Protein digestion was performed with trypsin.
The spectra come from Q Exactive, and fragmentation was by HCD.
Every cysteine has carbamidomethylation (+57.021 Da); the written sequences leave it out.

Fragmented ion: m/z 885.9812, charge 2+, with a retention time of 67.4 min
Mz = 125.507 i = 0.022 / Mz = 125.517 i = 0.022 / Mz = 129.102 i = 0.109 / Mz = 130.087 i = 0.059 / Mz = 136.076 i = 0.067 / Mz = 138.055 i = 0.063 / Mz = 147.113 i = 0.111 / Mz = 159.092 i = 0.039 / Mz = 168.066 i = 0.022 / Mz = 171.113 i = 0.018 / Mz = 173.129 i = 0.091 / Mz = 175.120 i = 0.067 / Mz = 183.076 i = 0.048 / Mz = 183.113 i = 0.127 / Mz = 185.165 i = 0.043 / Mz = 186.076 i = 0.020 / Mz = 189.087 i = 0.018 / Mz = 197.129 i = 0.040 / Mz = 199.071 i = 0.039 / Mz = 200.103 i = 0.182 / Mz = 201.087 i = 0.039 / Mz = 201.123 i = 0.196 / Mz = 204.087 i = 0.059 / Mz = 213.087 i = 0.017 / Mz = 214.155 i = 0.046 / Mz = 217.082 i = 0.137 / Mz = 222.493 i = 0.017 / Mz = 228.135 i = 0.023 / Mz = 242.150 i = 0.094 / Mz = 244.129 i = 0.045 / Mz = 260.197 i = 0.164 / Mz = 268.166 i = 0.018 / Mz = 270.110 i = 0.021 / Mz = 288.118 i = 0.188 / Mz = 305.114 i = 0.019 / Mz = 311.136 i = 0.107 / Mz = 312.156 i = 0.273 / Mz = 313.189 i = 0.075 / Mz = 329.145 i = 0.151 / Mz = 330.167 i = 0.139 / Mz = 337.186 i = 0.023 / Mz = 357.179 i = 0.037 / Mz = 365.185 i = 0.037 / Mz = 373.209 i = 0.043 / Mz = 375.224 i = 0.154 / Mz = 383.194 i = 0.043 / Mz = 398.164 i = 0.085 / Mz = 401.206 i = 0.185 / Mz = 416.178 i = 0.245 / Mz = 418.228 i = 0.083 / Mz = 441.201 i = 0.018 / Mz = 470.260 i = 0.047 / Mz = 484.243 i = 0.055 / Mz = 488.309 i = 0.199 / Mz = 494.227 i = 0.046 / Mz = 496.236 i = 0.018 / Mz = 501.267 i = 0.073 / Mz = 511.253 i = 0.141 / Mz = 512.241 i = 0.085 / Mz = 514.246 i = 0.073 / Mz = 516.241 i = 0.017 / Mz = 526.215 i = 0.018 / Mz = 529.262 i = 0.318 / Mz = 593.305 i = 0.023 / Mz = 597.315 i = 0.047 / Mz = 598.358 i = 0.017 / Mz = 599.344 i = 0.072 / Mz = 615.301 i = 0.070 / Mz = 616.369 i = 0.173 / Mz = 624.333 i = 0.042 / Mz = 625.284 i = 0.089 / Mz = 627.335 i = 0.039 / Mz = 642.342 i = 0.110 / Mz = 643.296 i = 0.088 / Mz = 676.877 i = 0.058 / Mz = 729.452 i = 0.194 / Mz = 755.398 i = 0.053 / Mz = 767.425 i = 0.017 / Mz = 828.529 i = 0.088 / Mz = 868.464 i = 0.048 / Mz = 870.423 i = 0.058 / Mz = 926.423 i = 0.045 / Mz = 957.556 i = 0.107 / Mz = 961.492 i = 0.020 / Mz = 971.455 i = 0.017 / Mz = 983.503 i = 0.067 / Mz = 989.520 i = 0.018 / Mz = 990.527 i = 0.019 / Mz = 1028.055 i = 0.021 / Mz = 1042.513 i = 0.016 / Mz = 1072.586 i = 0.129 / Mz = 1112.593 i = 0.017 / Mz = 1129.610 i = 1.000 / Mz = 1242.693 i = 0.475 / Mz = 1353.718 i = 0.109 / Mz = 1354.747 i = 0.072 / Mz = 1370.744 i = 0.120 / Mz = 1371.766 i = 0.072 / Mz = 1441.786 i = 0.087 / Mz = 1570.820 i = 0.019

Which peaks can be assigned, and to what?
129.102 y1-H2O | 130.087 y1-NH3 | 147.113 y1 | 171.113 int IG | 173.129 a2 | 183.076 int EA-H2O | 183.113 b2-H2O | 189.087 int SE-CO | 199.071 int SE-H2O | 200.103 int AQ | 201.087 int EA | 201.123 b2 | 214.155 int QI-CO | 217.082 int SE | 242.150 int QI | 260.197 y2 | 270.110 int SEA-H2O | 288.118 int SEA | 311.136 int EAQ-H2O | 312.156 b3-H2O | 313.189 int AQI | 329.145 int EAQ | 330.167 b3 | 357.179 int QLD | 373.209 a4 | 375.224 y3 | 383.194 b4-H2O | 401.206 b4 | 416.178 int SEAQ | 470.260 int EVLQ | 488.309 y4 | 501.267 a5 | 511.253 b5-H2O | 512.241 b5-NH3 | 529.262 b5 | 598.358 y5-H2O | 599.344 y5-NH3 | 616.369 y5 | 624.333 b6-H2O | 642.342 b6 | 676.877 y12-H2O++ | 729.452 y6 | 828.529 y7 | 926.423 b9-NH3 | 957.556 y8 | 1042.513 b10 | 1072.586 y9 | 1112.593 y10-NH3 | 1129.610 y10 | 1242.693 y11 | 1353.718 y12-NH3 | 1370.744 y12 | 1441.786 y13 | 1570.820 y14

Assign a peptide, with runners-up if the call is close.
ISEAQIGDEVLQLDLK (firm, 99%)

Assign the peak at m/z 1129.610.
It is y10 at m/z 1129.610: the last 10 residues (GDEVLQLDLK), charge 1+.

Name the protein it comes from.
Ubiquitin-like domain-containing protein (PSYICH_LOCUS4333, A0A9P0GA22), residues 57 to 72.